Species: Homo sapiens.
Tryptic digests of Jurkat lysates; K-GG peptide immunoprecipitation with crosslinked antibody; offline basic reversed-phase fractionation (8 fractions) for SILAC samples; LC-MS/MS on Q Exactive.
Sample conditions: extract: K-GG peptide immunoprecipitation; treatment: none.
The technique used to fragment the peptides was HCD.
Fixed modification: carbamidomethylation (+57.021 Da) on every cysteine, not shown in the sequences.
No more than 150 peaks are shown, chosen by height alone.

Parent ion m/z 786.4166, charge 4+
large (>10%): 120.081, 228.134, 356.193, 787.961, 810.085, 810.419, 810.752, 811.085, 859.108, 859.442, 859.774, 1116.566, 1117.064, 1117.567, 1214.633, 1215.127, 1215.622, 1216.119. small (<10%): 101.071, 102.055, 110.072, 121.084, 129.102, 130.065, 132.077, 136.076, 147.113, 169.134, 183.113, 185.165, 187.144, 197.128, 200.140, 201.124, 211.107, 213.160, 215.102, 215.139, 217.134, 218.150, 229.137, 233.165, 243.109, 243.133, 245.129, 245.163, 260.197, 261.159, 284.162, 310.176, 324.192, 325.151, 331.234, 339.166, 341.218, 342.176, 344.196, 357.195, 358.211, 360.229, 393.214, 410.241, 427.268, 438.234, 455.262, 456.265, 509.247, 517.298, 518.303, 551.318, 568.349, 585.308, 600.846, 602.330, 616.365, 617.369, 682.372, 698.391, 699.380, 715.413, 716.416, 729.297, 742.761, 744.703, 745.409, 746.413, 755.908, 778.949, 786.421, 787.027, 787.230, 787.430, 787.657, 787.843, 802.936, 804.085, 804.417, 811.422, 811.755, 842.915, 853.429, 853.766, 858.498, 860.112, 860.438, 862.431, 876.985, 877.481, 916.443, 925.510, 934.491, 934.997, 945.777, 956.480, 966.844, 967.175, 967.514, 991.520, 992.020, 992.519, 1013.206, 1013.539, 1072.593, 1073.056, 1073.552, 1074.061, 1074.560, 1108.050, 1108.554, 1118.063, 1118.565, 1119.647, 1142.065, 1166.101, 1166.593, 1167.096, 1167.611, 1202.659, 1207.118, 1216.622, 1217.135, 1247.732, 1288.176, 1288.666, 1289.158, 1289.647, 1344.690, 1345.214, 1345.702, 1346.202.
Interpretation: LNQVIFPVSYN[Deamidated]DKFYKDVLEVGELAKL
Confidence: probable
Modified residues: deamidation on N11
Molecular formula: C148H228N32O43
Calculated monoisotopic mass: 3141.6638 Da
Precursor error: -8.4 ppm
Share of listed intensity explained: 64%
Bond coverage: 12 of 26
Protein: N-alpha-acetyltransferase 50 (NAA50, Q9GZZ1)
Protein positions: 22-48
Taxon: Homo sapiens
Neutral mass: 3141.637 Da
Order not fixed by the main ion series: L1-N2, N11-L19, E20-L24, K26-L27
Peak annotations:
- 101.071: imm. Q
- 102.055: imm. E
- 120.081: imm. F
- 121.084: imm. F isotope
- 136.076: imm. Y
- 169.134: int(PV-CO)
- 185.165: int(VI-CO)
- 197.128: int(PV)
- 200.140: a2
- 211.107: b2-NH3
- 213.160: int(VI)
- 215.102: int(DV)
- 215.139: int(LE-CO)
- 217.134: int(FP-CO)
- 228.134: b2
- 229.137: b2 isotope
- 233.165: int(IF-CO)
- 243.109: int(NQ)
- 243.133: int(LE)
- 245.129: int(FP)
- 260.197: y2
- 261.159: int(IF)
- 284.162: int(PVS)
- 331.234: y3
- 339.166: b3-NH3
- 341.218: int(QVI)
- 342.176: int(NQV)
- 344.196: int(FPV)
- 356.193: b3
- 357.195: b3 isotope
- 358.211: int(IFP)
- 360.229: int(VIF)
- 427.268: a4
- 438.234: b4-NH3
- 455.262: b4
- 456.265: b4 isotope
- 551.318: b5-NH3
- 568.349: b5
- 698.391: b6-NH3
- 715.413: b6
- 716.416: b6 isotope
- 786.421: precursor++++
- 810.085: y21+++
- 810.419: y21+++ isotope
- 810.752: y21+++ 2nd isotope
- 811.085: y21+++ 3rd isotope
- 858.498: y8
- 859.108: y22+++
- 859.442: y22+++ isotope
- 859.774: y22+++ 2nd isotope
- 860.112: y22+++ 3rd isotope
- 925.510: y16-NH3++
- 991.520: y17++
- 992.020: y17++ isotope
- 992.519: y17++ 2nd isotope
- 1073.056: y18++
- 1073.552: y18++ isotope
- 1074.061: y18++ 2nd isotope
- 1074.560: y18++ 3rd isotope
- 1108.050: y19-NH3++
- 1108.554: y19-NH3++ isotope
- 1116.566: y19++
- 1117.064: y19++ isotope
- 1117.567: y19++ 2nd isotope
- 1118.063: y19++ 3rd isotope
- 1166.101: y20++
- 1166.593: y20++ isotope
- 1167.096: y20++ 2nd isotope
- 1214.633: y21++
- 1215.127: y21++ isotope
- 1215.622: y21++ 2nd isotope
- 1216.119: y21++ 3rd isotope
- 1288.176: y22++
- 1344.690: y23++